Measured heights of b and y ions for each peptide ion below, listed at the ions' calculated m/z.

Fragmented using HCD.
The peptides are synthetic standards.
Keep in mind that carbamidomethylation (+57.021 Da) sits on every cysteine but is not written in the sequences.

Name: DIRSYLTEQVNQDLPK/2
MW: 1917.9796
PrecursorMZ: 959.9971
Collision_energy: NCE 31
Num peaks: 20
147.11 10 y1
244.17 100 y2
357.25 19 y3
385.22 2 b3
472.28 7 y4
553.78 2 b9^2
714.38 10 y6
724.36 10 b12^2
748.40 10 b6
849.45 7 b7
902.48 45 y15^2
941.51 2 y8
978.49 12 b8
1106.55 14 b9
1171.60 7 y10
1205.62 17 b10
1319.66 7 b11
1447.72 7 b12
1562.74 31 b13
1675.83 19 b14

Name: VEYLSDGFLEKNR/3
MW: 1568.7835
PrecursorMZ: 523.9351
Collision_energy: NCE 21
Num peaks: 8
229.12 34 b2
392.18 5 b3
432.24 2 y7^2
489.75 2 y8^2
533.27 18 y9^2
589.81 17 y10^2
671.34 100 y11^2
735.86 16 y12^2

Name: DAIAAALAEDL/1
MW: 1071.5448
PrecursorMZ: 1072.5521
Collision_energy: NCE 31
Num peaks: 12
132.10 2 y1
187.07 3 b2
247.13 3 y2
300.16 23 b3
371.19 32 b4
376.17 3 y3
442.23 53 b5
447.21 4 y4
513.27 100 b6
560.29 3 y5
626.35 25 b7
697.39 6 b8

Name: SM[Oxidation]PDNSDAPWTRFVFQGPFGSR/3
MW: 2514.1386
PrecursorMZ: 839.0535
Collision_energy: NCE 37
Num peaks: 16
175.12 17 y1
235.07 15 b2
262.15 3 y2
319.17 5 y3
563.29 7 y5
620.32 14 y6
748.37 7 y7
841.43 34 y14^2
876.95 100 y15^2
895.44 15 y8
934.47 11 y16^2
977.98 12 y17^2
994.51 11 y9
1035.00 33 y18^2
1092.52 17 y19^2
1141.04 49 y20^2

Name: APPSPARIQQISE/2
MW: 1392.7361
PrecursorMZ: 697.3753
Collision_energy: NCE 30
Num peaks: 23
148.06 3 y1
169.10 43 b2
235.09 18 y2
266.15 6 b3
348.18 4 y3
353.18 13 b4
459.76 1 b9^2
476.24 2 y4
521.27 2 b6
523.79 22 b10^2
580.33 16 b11^2
613.33 16 y11^2
623.85 5 b12^2
661.86 89 y12^2
790.46 2 b8
873.48 2 y7
918.52 9 b9
944.52 2 y8
1041.57 26 y9
1046.57 11 b10
1128.60 11 y10
1159.66 5 b11
1225.65 100 y11

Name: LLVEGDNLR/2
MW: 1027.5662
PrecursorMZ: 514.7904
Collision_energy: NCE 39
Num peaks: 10
175.12 22 y1
227.18 54 b2
288.20 6 y2
326.24 2 b3
402.25 44 y3
517.27 3 y4
574.29 64 y5
703.34 79 y6
802.41 100 y7
915.49 16 y8